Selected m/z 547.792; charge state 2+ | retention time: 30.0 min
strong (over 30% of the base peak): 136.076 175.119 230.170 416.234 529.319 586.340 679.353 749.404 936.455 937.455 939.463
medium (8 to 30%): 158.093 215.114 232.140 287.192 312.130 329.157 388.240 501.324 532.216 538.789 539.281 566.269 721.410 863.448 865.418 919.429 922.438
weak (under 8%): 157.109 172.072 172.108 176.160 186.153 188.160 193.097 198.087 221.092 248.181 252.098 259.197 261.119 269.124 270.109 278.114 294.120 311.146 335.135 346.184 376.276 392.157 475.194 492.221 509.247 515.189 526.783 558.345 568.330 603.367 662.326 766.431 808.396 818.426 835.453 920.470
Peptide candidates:
1. (tmt)-GEIGYNGR [99%]
PTMs: a TMT 6/10/11-plex tag on the N-terminus | Formula: C44[13C]4H76N13[15N]O15 | Matched intensity: 65% | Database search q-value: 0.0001 | Protein: Viking, isoform A (vkg, Q9VMV5) | Location: 954-961 | Measured neutral mass: 1093.569 Da | Residues the ladder does not order: none
Marked peaks: Y immonium at 136.076, y(1)-H2O at 157.109, y(1)-NH3 at 158.093, int. NG at 172.072, y(1) at 175.119, int. GY-CO at 193.097, y(2)-NH3 at 215.114, int. GY at 221.092, cleaved tag at 230.170, y(2) at 232.140, a(1) at 259.197, int. YN at 278.114, b(1) at 287.192, y(3)-NH3 at 329.157, int. GYN at 335.135, y(3) at 346.184, a(2) at 388.240, int. GYNG at 392.157, b(2) at 416.234, y(4)-NH3 at 492.221, a(3) at 501.324, y(4) at 509.247, b(3) at 529.319, precursor-H2O^2 at 538.789, precursor-NH3^2 at 539.281, a(4) at 558.345, y(5) at 566.269, b(4)-H2O at 568.330, b(4) at 586.340, y(6)-NH3 at 662.326, y(6) at 679.353, a(5) at 721.410, b(5) at 749.404, y(7) at 808.396, a(6) at 835.453, b(6) at 863.448, b(7) at 920.470

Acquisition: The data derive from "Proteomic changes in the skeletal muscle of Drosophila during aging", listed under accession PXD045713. Sample origin: Drosophila melanogaster. Sample conditions: run type: fraction series; strain: w1118; material: thorax (skeletal muscle), male; mixed conditions: age 1 week and 8 weeks; fraction: 6. Digest: trypsin. Precursors were fragmented using HCD; instrument: Orbitrap Fusion.